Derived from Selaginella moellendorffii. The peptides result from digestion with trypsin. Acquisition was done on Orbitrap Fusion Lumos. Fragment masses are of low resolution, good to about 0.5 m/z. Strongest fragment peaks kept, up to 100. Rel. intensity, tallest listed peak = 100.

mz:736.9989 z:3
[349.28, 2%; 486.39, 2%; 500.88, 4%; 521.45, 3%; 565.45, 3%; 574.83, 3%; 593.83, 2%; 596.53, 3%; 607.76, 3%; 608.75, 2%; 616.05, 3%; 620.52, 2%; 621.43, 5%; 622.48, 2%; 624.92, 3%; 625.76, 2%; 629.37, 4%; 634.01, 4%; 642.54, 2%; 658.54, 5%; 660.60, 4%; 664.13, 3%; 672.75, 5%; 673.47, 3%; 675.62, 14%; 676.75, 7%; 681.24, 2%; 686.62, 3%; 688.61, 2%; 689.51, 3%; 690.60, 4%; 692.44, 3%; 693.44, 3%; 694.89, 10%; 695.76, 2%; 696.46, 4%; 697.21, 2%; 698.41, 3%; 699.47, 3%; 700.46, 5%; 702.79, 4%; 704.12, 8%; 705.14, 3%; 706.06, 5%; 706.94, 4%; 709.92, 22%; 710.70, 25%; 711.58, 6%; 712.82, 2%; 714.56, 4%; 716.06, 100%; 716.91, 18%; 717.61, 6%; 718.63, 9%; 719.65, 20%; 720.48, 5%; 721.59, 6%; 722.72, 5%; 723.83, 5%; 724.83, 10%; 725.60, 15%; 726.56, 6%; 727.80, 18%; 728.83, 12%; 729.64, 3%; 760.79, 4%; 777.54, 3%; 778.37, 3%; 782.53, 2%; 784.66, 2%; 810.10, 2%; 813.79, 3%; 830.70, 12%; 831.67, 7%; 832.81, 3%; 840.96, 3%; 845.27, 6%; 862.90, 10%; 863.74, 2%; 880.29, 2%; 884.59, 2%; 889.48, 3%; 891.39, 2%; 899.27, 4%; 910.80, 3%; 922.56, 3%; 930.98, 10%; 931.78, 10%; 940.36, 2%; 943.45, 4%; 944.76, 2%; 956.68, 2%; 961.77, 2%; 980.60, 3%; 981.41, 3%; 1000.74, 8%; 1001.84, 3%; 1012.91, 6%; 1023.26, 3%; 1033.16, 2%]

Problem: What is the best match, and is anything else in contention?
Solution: NAYHGM[Oxidation]SPSTM[Oxidation]GLTAHSTWK
Match probability: 99%
Could also be: none close

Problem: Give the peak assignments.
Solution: y18+++ 675.62, y17++ 930.98

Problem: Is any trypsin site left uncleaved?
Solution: The peptide contains none.

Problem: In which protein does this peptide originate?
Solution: alanine--glyoxylate transaminase (SELMODRAFT_235068, D8STE5), residues 148 to 167 (shared; other genes: 2).

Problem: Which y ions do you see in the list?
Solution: y17 and y18.